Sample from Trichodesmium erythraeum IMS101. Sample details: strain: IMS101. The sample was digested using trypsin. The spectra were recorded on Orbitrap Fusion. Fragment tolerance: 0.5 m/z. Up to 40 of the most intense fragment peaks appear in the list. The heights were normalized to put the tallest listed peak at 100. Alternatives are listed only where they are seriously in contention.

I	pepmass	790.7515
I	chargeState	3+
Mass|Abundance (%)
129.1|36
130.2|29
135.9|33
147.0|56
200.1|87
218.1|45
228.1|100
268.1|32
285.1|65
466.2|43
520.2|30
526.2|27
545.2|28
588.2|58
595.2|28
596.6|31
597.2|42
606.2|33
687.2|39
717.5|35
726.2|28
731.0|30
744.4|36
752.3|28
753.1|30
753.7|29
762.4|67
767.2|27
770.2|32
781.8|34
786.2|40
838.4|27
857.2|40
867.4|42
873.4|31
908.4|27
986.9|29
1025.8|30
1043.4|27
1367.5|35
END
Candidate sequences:
- NLGIIVSLGHSQATANQAETAFK (fairly high, 90%)
Elemental formula: C103H168N30O34; Calculated mass: 2369.2339 Da; Precursor mass error: -0.5 ppm; Cleavages seen: 8 of 22; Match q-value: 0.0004; Measured neutral mass: 2369.233 Da; Stretches of unproven order: N1-L2, I5-G9, H10-A15, N16-A18, T20-F22
Fragment matches: y(1)-H2O at 129.1, y(1) at 147.0, a(2) at 200.1, b(2) at 228.1, b(3)-NH3 at 268.1, b(3) at 285.1, y(4) at 466.2, y(5) at 595.2, y(14)^2 at 752.3, b(9) at 867.4, y(8) at 908.4, y(19)^2 at 986.9, y(20)^2 at 1043.4